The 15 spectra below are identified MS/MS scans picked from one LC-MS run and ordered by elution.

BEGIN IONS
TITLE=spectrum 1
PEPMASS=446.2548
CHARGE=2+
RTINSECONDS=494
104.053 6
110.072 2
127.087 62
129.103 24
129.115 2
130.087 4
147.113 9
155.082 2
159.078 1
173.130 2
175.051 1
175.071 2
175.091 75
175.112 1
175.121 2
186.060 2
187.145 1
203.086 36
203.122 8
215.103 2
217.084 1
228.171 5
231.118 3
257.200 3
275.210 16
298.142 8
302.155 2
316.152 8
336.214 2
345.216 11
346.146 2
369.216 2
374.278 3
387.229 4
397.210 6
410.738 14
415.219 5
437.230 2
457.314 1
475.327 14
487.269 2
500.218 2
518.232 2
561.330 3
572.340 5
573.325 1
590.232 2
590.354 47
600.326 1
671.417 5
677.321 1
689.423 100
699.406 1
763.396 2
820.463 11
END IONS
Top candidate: AMVDTVKK
Confidence: high
Bonds covered: 7 of 7
Order taken from the database: none
Matched peaks: 689.423 (y6), 175.091 (a2), 590.354 (y5), 203.086 (b2), 129.103 (y1-H2O), 275.210 (y2), 475.327 (y4), 410.738 (y7++), 820.463 (y7), 345.216 (y6++), 147.113 (y1), 298.142 (int VDT-H2O), 203.122 (int MV-CO), 316.152 (int VDT), 104.053 (imm(M)), 671.417 (y6-H2O), 572.340 (y5-H2O), 415.219 (int VDTV), 228.171 (int VK), 130.087 (y1-NH3), 374.278 (y3), 257.200 (y2-H2O), 231.118 (int MV), 302.155 (b3), 215.103 (int VD), 518.232 (b5), 500.218 (b5-H2O), 346.146 (int MVD), 336.214 (y6-H2O++), 573.325 (y5-NH3), 217.084 (int DT), 457.314 (y4-H2O)

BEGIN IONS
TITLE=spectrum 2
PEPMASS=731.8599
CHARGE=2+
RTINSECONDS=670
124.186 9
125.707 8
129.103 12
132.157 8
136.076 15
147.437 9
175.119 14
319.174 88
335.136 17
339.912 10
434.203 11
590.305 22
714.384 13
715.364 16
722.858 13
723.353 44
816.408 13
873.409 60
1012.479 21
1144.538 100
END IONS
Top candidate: GNYVRPEVNDGSR
Confidence: high
Bonds covered: 6 of 12
Order taken from the database: G1-Y3, P6-E7, V8-D10, G11-S12
Matched peaks: 1144.538 (b10), 319.174 (y3), 873.409 (y8), 590.305 (b5), 1012.479 (b9-NH3), 335.136 (b3), 136.076 (imm(Y)), 175.119 (y1), 816.408 (b7), 722.858 (precursor-H2O++), 434.203 (b4)

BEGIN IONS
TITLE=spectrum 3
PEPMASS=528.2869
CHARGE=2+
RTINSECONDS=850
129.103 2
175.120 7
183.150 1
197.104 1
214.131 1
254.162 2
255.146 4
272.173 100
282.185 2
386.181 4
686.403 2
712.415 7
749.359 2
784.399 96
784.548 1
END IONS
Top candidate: GRGDLGLDPR
Confidence: fairly high
Bonds covered: 4 of 9
Order taken from the database: G1-R2, G3-D4, L5-D8
Matched peaks: 272.173 (y2), 784.399 (b8), 175.120 (y1), 386.181 (b4), 255.146 (y2-NH3), 254.162 (y2-H2O), 197.104 (b2-NH3), 214.131 (b2)

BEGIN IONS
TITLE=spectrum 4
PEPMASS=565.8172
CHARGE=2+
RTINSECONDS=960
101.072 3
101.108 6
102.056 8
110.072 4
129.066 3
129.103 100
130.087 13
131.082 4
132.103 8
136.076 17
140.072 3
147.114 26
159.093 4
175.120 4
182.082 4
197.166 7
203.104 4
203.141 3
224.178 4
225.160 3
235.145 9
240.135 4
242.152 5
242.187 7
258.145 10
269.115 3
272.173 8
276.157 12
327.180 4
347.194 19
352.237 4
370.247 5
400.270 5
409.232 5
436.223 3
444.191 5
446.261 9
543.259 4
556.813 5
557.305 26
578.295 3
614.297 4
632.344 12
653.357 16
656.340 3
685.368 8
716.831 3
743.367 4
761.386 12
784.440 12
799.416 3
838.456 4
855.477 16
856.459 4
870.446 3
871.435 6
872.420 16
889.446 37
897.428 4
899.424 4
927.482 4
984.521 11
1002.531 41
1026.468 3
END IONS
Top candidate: KLQEWVAEK
Confidence: high
Bonds covered: 8 of 8
Order taken from the database: none
Matched peaks: 129.103 (y1-H2O), 1002.531 (y8), 889.446 (y7), 147.114 (y1), 557.305 (precursor-NH3++), 347.194 (y3), 855.477 (b7), 872.420 (y7-NH3), 130.087 (y1-NH3), 784.440 (b6), 761.386 (y6), 276.157 (y2), 632.344 (y5), 984.521 (b8), 258.145 (y2-H2O), 446.261 (y4), 102.056 (imm(E)), 685.368 (b5), 242.187 (b2), 101.108 (a1), 871.435 (y7-H2O), 556.813 (precursor-H2O++), 444.191 (int QEW), 370.247 (b3), 242.152 (int LQ), 543.259 (int QEWV), 838.456 (b7-NH3), 159.093 (imm(W)), 224.178 (b2-H2O), 352.237 (b3-H2O), 101.072 (imm(Q)), 436.223 (y7-H2O++), 225.160 (b2-NH3)

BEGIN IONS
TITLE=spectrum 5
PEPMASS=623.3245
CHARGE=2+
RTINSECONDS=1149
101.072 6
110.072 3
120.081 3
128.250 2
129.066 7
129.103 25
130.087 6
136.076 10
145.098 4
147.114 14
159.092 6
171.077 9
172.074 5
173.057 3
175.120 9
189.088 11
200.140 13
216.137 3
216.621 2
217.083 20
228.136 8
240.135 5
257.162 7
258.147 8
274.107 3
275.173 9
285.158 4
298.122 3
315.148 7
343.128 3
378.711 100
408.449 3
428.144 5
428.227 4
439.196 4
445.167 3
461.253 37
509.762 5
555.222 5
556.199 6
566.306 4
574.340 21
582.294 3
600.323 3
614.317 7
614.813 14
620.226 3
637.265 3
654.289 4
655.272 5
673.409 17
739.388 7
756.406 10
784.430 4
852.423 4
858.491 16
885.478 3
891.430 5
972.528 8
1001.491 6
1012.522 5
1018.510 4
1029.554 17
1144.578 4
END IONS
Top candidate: TDGNGQVIWQK
Confidence: fairly high
Bonds covered: 10 of 10
Order taken from the database: none
Matched peaks: 461.253 (y3), 129.103 (y1-H2O), 574.340 (y4), 217.083 (b2), 1029.554 (y9), 673.409 (y5), 858.491 (y7), 147.114 (y1), 614.813 (precursor-NH3++), 200.140 (int QV-CO), 189.088 (a2), 275.173 (y2), 258.147 (y2-NH3), 228.136 (int QV), 972.528 (y8), 614.317 (precursor-H2O++), 257.162 (y2-H2O), 315.148 (int WQ), 159.092 (imm(W)), 556.199 (b6-NH3), 130.087 (y1-NH3), 101.072 (imm(Q)), 1012.522 (y9-NH3), 172.074 (int GN), 428.144 (b5-NH3), 655.272 (b7-NH3), 555.222 (b6-H2O), 784.430 (y6-NH3), 1144.578 (y10), 285.158 (int GQV), 654.289 (b7-H2O), 274.107 (b3), 173.057 (int DG), 445.167 (b5)

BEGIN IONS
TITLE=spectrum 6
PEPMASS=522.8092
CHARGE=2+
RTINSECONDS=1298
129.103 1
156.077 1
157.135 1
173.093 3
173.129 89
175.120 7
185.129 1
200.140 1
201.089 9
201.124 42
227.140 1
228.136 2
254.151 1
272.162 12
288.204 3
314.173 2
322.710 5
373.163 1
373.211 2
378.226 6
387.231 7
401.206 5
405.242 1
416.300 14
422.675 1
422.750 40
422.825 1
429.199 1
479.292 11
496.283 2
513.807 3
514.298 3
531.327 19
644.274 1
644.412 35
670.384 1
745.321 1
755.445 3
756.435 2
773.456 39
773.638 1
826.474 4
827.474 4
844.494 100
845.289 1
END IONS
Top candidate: SLAELDKLR
Confidence: high
Bonds covered: 8 of 8
Order taken from the database: none
Matched peaks: 844.494 (y7), 173.129 (a2), 201.124 (b2), 422.750 (y7++), 773.456 (y6), 644.412 (y5), 531.327 (y4), 416.300 (y3), 272.162 (b3), 479.292 (y8++), 201.089 (int AE), 387.231 (y6++), 175.120 (y1), 378.226 (y6-H2O++), 401.206 (b4), 322.710 (y5++), 827.474 (y7-NH3), 173.093 (int AE-CO), 514.298 (precursor-NH3++), 755.445 (y6-H2O), 288.204 (y2), 513.807 (precursor-H2O++), 314.173 (int LAE), 756.435 (y6-NH3), 373.211 (a4), 496.283 (b5-H2O), 185.129 (int LA), 429.199 (int AELD), 254.151 (b3-H2O), 157.135 (int LA-CO)

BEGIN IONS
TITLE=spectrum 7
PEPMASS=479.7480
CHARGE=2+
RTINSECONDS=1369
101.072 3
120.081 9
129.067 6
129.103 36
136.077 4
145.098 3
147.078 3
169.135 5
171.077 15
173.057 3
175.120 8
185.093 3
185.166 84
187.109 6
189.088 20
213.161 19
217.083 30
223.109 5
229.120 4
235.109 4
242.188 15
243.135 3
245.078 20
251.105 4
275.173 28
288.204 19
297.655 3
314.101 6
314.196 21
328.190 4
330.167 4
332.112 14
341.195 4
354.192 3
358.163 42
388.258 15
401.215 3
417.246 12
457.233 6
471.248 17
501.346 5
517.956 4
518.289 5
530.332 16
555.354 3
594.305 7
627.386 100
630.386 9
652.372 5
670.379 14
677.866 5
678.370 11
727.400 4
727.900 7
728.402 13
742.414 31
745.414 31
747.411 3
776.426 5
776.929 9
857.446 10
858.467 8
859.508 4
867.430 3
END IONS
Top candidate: TDDPLEIR
Confidence: high
Bonds covered: 7 of 7
Order taken from the database: none
Matched peaks: 627.386 (y5), 742.414 (y6), 217.083 (b2), 314.196 (y5++), 189.088 (a2), 288.204 (y2), 530.332 (y4), 332.112 (b3), 417.246 (y3), 857.446 (y7), 175.120 (y1), 314.101 (b3-H2O)

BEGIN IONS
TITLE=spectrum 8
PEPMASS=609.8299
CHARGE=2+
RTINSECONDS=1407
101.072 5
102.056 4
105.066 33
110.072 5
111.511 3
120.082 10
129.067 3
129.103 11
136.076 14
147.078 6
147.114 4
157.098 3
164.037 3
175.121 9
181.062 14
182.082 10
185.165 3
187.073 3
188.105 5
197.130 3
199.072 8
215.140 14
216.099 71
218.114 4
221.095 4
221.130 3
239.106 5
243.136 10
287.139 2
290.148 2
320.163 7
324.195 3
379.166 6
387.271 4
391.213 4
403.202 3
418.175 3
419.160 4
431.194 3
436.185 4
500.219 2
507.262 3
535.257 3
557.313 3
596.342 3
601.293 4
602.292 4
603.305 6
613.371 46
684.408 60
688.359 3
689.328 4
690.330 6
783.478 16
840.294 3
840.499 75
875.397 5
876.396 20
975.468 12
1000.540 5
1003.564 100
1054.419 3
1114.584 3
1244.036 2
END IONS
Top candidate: SQYGVAPELVR
Confidence: high
Bonds covered: 7 of 10
Order taken from the database: S1-Q2, P7-E8, L9-V10
Matched peaks: 1003.564 (y9), 840.499 (y8), 216.099 (b2), 684.408 (y6), 613.371 (y5), 783.478 (y7), 136.076 (imm(Y)), 215.140 (int EL-CO), 129.103 (int GV-CO), 243.136 (int EL), 175.121 (y1), 199.072 (b2-NH3), 320.163 (int YGV), 379.166 (b3), 101.072 (imm(Q)), 188.105 (a2), 102.056 (imm(E)), 221.095 (int YG), 436.185 (b4), 419.160 (b4-NH3), 387.271 (y3), 557.313 (y10-H2O++), 157.098 (int GV), 418.175 (b4-H2O), 507.262 (a5), 535.257 (b5), 596.342 (y5-NH3)

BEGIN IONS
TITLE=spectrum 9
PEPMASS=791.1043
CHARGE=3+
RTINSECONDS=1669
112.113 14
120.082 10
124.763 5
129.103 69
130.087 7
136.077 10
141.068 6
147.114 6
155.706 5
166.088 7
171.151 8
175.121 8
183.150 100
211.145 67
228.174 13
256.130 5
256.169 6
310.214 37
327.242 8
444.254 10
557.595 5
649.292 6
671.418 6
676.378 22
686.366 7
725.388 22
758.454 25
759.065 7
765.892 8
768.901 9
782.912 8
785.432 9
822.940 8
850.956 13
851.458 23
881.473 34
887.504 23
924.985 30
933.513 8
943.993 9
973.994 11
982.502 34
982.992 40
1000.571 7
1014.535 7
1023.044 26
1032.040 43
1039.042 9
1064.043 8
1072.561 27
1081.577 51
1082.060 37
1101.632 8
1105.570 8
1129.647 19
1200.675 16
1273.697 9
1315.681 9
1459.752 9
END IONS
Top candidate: VKVSASVGLAGEGDTIAGEVEKVR
Confidence: fairly high
Bonds covered: 11 of 23
Order taken from the database: V1-K2, S4-A5, S6-V7, G8-L9, G11-E12, G13-D14, A17-V23
Matched peaks: 211.145 (b2-NH3), 1081.577 (b12-NH3), 310.214 (b3-NH3), 1072.561 (y22++), 1023.044 (y21++), 887.504 (y8), 851.458 (y17++ 13C), 228.174 (b2), 850.956 (y17++), 444.254 (y8++), 785.432 (precursor-NH3+++), 1459.752 (y14), 943.993 (y19++), 1273.697 (y12), 765.892 (y15++), 1064.043 (y22-NH3++), 1101.632 (y10), 175.121 (y1), 327.242 (b3), 1014.535 (y21-NH3++), 686.366 (b15++), 1000.571 (y9), 671.418 (b7)

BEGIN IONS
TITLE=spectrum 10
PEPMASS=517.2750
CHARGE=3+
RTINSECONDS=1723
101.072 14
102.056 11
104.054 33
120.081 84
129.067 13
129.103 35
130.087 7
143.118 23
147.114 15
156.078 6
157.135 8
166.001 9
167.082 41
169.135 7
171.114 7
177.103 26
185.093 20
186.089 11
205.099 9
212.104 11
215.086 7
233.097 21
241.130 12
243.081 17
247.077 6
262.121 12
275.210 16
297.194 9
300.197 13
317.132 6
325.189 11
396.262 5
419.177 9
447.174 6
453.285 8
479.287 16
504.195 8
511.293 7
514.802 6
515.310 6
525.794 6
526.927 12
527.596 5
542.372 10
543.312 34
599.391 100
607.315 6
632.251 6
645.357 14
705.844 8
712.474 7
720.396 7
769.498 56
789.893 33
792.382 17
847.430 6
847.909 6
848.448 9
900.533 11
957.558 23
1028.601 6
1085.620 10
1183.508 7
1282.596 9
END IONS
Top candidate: EMGFGAGMGLPNIKK
Confidence: fairly high
Bonds covered: 10 of 14
Order taken from the database: E1-M2, G3-F4, P11-I13
Matched peaks: 599.391 (y5), 120.081 (imm(F)), 769.498 (y7), 129.103 (y1-H2O), 543.312 (y11++), 104.054 (imm(M)), 177.103 (int GF-CO), 957.558 (y9), 143.118 (int GL-CO), 233.097 (a2), 243.081 (b2-H2O), 275.210 (y2), 479.287 (y9++), 147.114 (y1), 645.357 (y13++), 101.072 (int GA-CO), 129.067 (int GA), 300.197 (y5++), 262.121 (int GFG), 325.189 (int LPN), 186.089 (int GAG), 212.104 (int PN), 102.056 (a1), 900.533 (y8), 1085.620 (y11), 205.099 (int GF), 504.195 (b5-H2O), 453.285 (int PNIK), 171.114 (int GL), 712.474 (y6), 130.087 (y1-NH3), 514.802 (y10++), 447.174 (b4-H2O), 1028.601 (y10), 632.251 (b7-H2O), 317.132 (int GAGM)

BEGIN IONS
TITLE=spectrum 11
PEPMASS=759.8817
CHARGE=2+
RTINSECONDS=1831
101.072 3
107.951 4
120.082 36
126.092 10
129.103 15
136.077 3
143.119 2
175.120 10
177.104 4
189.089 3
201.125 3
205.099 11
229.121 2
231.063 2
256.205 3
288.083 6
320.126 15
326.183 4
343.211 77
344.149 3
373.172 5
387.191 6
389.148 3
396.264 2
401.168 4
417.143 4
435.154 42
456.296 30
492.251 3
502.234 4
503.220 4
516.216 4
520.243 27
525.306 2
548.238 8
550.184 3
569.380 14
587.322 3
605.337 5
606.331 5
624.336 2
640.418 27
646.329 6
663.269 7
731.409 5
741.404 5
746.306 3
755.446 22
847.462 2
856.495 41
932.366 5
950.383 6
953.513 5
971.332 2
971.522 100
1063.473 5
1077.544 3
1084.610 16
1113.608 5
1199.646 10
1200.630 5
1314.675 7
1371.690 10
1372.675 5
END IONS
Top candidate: FGDDIDTDAIIPAR
Confidence: high
Bonds covered: 12 of 13
Order taken from the database: P12-A13
Matched peaks: 971.522 (y9), 343.211 (y3), 435.154 (b4), 856.495 (y8), 120.082 (imm(F)), 456.296 (y4), 640.418 (y6), 520.243 (a5), 755.446 (y7), 1084.610 (y10), 320.126 (b3), 569.380 (y5), 205.099 (b2), 1199.646 (y11), 1371.690 (y13), 175.120 (y1), 548.238 (b5), 663.269 (b6), 1314.675 (y12), 950.383 (b9), 288.083 (int GDD), 953.513 (y9-H2O), 932.366 (b9-H2O), 1063.473 (b10), 401.168 (int GDDI), 326.183 (y3-NH3), 177.104 (a2), 417.143 (b4-H2O), 201.125 (int DI-CO), 746.306 (b7-H2O), 344.149 (int DDI), 231.063 (int DD), 229.121 (int DI)

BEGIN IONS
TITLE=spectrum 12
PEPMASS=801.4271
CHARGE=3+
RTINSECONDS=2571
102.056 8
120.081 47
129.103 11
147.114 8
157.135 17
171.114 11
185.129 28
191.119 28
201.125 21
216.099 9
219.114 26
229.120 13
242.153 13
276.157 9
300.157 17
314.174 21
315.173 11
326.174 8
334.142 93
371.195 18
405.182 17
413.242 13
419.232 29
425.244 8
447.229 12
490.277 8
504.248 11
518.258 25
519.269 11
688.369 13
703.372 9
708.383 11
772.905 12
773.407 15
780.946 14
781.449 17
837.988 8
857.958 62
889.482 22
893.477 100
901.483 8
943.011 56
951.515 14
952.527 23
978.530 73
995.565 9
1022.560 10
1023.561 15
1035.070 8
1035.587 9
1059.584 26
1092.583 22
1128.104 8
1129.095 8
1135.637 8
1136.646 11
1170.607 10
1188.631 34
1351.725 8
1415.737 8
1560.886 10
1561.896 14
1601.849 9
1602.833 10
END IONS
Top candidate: FADIAVALGENIEGLSVREAAEK
Confidence: high
Bonds covered: 15 of 22
Order taken from the database: L8-G9, N11-I12, G14-L15, S16-V17, R18-A21
Matched peaks: 893.477 (y17++), 334.142 (b3), 978.530 (y19++), 857.958 (y16++), 943.011 (y18++), 120.081 (imm(F)), 1188.631 (y11), 419.232 (a4), 185.129 (int IA), 191.119 (a2), 1059.584 (y10), 219.114 (b2), 518.258 (b5), 1092.583 (y21++), 889.482 (y8), 201.125 (int LS), 371.195 (int ADIA), 157.135 (int IA-CO), 300.157 (int ADI), 773.407 (y14++ 13C), 229.120 (int DI), 413.242 (int IEGL), 688.369 (b7), 242.153 (int AVA), 772.905 (y14++), 447.229 (b4), 708.383 (y13++), 171.114 (int AV), 129.103 (y1-H2O), 1170.607 (y11-H2O), 276.157 (y2), 703.372 (y6), 102.056 (imm(E)), 1128.104 (y22++), 147.114 (y1), 1035.070 (y20++)

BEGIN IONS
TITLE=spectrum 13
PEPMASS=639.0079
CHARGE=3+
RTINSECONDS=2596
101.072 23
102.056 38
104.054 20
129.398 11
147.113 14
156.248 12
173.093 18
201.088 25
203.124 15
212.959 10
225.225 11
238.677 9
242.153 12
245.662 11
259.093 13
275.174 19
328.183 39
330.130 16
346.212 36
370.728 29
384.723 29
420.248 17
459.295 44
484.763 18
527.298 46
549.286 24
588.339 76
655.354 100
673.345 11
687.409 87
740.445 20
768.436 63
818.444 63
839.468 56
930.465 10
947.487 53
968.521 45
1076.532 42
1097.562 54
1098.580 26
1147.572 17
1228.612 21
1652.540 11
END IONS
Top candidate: ERLQQLAEEMVELAQK
Confidence: high
Bonds covered: 12 of 15
Order taken from the database: E1-Q4
Matched peaks: 655.354 (b5), 687.409 (y6), 588.339 (y5), 768.436 (b6), 818.444 (y7), 839.468 (b7), 1097.562 (b9), 947.487 (y8), 527.298 (b4), 968.521 (b8), 459.295 (y4), 1076.532 (y9), 328.183 (b5++), 102.056 (a1), 346.212 (y3), 384.723 (b6++), 201.088 (int AE), 549.286 (b9++), 101.072 (imm(Q)), 1228.612 (b10), 104.054 (imm(M)), 740.445 (a6), 275.174 (y2), 173.093 (int AE-CO), 484.763 (b8++), 1147.572 (y10), 420.248 (b7++), 330.130 (int AEE), 147.113 (y1), 259.093 (int EE), 242.153 (int LQ), 930.465 (y8-NH3)

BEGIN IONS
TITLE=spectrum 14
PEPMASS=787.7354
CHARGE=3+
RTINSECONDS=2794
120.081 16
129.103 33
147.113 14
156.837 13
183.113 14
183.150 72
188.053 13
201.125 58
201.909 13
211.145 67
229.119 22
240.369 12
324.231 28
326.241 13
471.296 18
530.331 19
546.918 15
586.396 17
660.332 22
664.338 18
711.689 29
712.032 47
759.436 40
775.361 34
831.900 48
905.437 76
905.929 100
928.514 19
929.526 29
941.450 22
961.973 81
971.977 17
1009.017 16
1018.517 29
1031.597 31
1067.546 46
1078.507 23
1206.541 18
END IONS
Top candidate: EVPLLFLDDLGAHNYTEWTK
Confidence: high
Bonds covered: 12 of 19
Order taken from the database: E1-V2, G11-A12, N14-Y15, T16-T19
Matched peaks: 961.973 (y16++), 905.437 (y15++), 201.125 (a2), 831.900 (y14++), 775.361 (y13++), 129.103 (y1-H2O), 1018.517 (y17++), 324.231 (int PLL), 1078.507 (y8), 229.119 (b2), 941.450 (y7), 660.332 (y11++), 664.338 (y5), 1206.541 (y10), 120.081 (imm(F)), 147.113 (y1)

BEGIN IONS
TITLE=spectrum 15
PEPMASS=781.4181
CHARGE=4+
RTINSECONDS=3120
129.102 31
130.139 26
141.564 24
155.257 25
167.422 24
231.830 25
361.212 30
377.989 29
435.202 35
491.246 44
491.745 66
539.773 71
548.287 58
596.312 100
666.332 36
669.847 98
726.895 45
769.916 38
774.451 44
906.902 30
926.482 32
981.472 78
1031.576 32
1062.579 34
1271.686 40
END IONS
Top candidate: RSEHGVISDPIFLSPESPISEALLLMER
Confidence: fairly high
Bonds covered: 10 of 27
Order taken from the database: R1-V6, I7-D9, L13-S14, P15-S17, P18-A22, M26-R28
Matched peaks: 596.312 (b11++), 669.847 (b12++), 981.472 (b9), 539.773 (b10++), 548.287 (y4), 491.246 (b9++), 774.451 (y6), 1271.686 (y11), 769.916 (b14++), 666.332 (b6), 435.202 (y3), 1062.579 (y19-H2O++), 926.482 (b17++)

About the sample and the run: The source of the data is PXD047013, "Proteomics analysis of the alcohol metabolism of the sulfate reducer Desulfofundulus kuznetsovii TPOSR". The sample derives from Desulfofundulus sp. TPOSR. Sample conditions: strain: TPOSR (DSM 110707); genome: GCF_011393055.1; material: cells; treatment: methanol (20 mM) as electron donor; time: mid-exponential phase. Proteins were proteolysed with trypsin. Instrument: Orbitrap Exploris 480 (fragmentation by HCD).